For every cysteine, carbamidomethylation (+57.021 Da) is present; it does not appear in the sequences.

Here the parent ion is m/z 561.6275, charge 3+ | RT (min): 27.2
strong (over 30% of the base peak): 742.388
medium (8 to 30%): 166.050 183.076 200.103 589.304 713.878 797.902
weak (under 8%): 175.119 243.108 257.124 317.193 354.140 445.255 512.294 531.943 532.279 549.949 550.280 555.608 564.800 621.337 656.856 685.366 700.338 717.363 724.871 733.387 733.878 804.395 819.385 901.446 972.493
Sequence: AQGGGALRAPSQGSGAAAR (high, 99%)
Molecular formula: C67H115N27O24 | Theoretical neutral mass: 1681.8608 Da | Precursor mass error: -0.1 ppm | Share of listed intensity explained: 87% | Backbone bonds with an ion: 14 of 18 | Protein: Brain-specific serine protease 4 (PRSS22, Q9GZN4) | Protein's organism: Homo sapiens | Measured neutral mass: 1681.861 Da | Residues whose order the peaks leave open: A1-Q2, R8-A9, G15-A16
Assigned peaks: 175.12 [y1] | 183.08 [b2-NH3] | 200.10 [b2] | 243.11 [QGG internal] | 257.12 [b3] | 317.19 [y3] | 354.14 [b5-NH3] | 445.26 [y5] | 532.28 [y6] | 564.80 [y12^2+] | 589.30 [y7] | 621.34 [y13^2+] | 656.86 [y14^2+] | 685.37 [y15^2+] | 700.34 [y8-NH3] | 713.88 [y16^2+] | 717.36 [y8] | 733.39 [y17-H2O^2+] | 733.88 [y17-NH3^2+] | 742.39 [y17^2+] | 797.90 [y18-NH3^2+] | 804.40 [y9] | 901.45 [y10]

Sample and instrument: The sample derives from Homo sapiens. Proteolysis: trypsin. The spectra were recorded with HCD fragmentation.